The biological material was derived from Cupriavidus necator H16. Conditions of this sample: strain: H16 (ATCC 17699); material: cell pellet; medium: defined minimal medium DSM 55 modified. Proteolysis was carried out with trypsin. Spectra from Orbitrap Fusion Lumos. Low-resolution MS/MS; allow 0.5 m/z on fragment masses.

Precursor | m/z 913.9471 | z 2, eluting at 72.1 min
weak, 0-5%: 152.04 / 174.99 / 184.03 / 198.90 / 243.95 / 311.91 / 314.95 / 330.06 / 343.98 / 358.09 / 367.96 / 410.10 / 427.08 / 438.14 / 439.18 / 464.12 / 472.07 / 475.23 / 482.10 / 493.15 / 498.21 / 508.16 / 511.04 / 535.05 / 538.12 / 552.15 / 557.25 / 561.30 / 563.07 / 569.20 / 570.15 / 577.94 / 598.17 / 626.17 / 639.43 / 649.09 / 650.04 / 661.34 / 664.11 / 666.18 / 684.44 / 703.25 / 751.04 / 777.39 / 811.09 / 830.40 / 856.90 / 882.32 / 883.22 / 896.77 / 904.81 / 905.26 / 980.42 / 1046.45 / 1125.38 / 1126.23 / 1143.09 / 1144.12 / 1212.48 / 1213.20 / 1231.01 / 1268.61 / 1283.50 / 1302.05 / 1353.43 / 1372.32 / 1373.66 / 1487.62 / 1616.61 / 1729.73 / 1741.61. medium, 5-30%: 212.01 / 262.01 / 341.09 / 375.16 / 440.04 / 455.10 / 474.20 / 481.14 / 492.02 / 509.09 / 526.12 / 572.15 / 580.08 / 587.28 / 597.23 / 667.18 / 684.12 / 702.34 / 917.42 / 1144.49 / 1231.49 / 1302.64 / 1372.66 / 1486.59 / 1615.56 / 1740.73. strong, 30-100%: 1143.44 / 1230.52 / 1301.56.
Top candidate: PNENAASPESQDLVISR - 0.98
Mods: none
Theoretical neutral mass: 1825.8806 Da
Matched intensity: 69%
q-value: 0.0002
Protein match: Polyketide cyclase (H16_B0857, Q0K2X5)
Residues: 2-18
Interpreted peaks:
- 1143.44: y10
- 1230.52: y11
- 1301.56: y12
- 341.09: b3
- 667.18: b7-NH3
- 580.08: b6-NH3
- 1372.66: y13
- 375.16: y3
- 587.28: y5
- 212.01: b2
- 917.42: y8
- 526.12: b5
- 1486.59: y14
- 474.20: y4
- 684.12: b7
- 455.10: b4
- 702.34: y6
- 509.09: b5-NH3
- 597.23: b6
- 262.01: y2
- 1046.45: y9
- 358.09: y3-NH3
- 904.81: precursor-H2O(2+)
- 1373.66: y13 13C
- 1487.62: y14 13C
- 703.25: y6 13C
- 498.21: a5
- 1353.43: b13
- 1283.50: y12-H2O
- 1125.38: b11
- 666.18: b7-H2O
- 508.16: b5-H2O
- 427.08: a4
- 174.99: y1
- 830.40: y7
- 438.14: b4-NH3
- 184.03: a2
- 882.32: a9
- 1729.73: y16
- 243.95: y2-H2O
- 475.23: y4 13C